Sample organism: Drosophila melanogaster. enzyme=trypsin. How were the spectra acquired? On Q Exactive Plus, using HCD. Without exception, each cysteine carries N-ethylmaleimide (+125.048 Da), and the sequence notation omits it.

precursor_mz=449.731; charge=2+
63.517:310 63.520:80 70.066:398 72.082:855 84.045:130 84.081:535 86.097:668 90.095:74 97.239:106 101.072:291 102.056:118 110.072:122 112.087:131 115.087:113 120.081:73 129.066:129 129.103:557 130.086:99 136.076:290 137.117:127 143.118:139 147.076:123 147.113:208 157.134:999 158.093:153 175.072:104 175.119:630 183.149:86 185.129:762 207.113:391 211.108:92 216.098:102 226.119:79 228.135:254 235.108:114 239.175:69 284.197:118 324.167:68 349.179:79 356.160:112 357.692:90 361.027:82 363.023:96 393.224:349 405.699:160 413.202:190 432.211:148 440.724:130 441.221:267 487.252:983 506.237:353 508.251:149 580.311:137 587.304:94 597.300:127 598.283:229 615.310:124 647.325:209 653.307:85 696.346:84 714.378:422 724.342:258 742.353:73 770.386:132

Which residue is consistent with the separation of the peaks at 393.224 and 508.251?
Gap 115.027: aspartate (D), residue mass 115.027.

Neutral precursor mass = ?
897.447 Da, obtained as 2 × (m/z − 1.00728).

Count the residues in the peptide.
Peptide length = 7 residues.

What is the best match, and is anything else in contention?
AYRDFAR [98%]

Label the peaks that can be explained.
112.087 [Imm-R-NH3], 120.081 [Imm-F], 136.076 [Imm-Y], 158.093 [y1-NH3+], 175.119 [y1+], 207.113 [a2+], 235.108 [b2+], 324.167 [y5-NH3++], 393.224 [y3+], 405.699 [y6-NH3++], 440.724 [precursor-H2O++], 441.221 [precursor-NH3++], 506.237 [b4+], 508.251 [y4+], 647.325 [y5-NH3+], 653.307 [b5+], 696.346 [a6+], 724.342 [b6+]